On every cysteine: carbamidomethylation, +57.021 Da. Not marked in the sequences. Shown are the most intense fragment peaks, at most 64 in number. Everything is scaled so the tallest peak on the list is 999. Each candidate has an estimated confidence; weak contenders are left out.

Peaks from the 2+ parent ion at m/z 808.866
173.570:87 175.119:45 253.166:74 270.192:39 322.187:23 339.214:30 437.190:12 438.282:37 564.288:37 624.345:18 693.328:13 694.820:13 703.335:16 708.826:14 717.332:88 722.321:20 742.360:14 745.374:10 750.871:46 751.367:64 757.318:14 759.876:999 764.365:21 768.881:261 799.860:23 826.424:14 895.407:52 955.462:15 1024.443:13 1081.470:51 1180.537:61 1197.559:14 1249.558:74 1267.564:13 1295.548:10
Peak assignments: 175.119 is y1 +R; 322.187 is y2 +F; 564.288 is y4 +NQ; 693.328 is y5 +E; 764.365 is y6 +A; 895.407 is y7 +M; 1024.443 is y8 +E; 1081.470 is y9 +G; 1180.537 is y10 +V; 270.192 is b2 +IR; 437.190 is b3 +S[+79.9663]; 722.321 is b6 +VGE; 1295.548 is b11; 1249.558 is y11-H3PO4; 703.335 is y12-H3PO4^2; 253.166 is b2-NH3; 339.214 is b3-H3PO4; 438.282 is b4-H3PO4; 624.345 is b6-H3PO4; 826.424 is b8-H3PO4; 955.462 is b9-H3PO4; 1197.559 is b11-H3PO4; 759.876 is parent-H3PO4^2; 799.860 is parent-H2O^2
Peptide: IRS[+79.9663]VGEMAENQFR, 99%
PTMs: phosphorylation on S3 | Formula: C64H106N21O24PS | Precursor neutral mass: 1615.717 Da | Residues whose order the peaks leave open: I1-R2, N10-Q11

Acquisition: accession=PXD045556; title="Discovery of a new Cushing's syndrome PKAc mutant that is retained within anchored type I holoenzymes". Species listed for the study: Escherichia coli and Homo sapiens. Conditions of this sample: material: purified recombinant PKA catalytic subunit; genotype: PKAc W196G; method: nano-LC C18, Orbitrap Fusion, HCD DDA.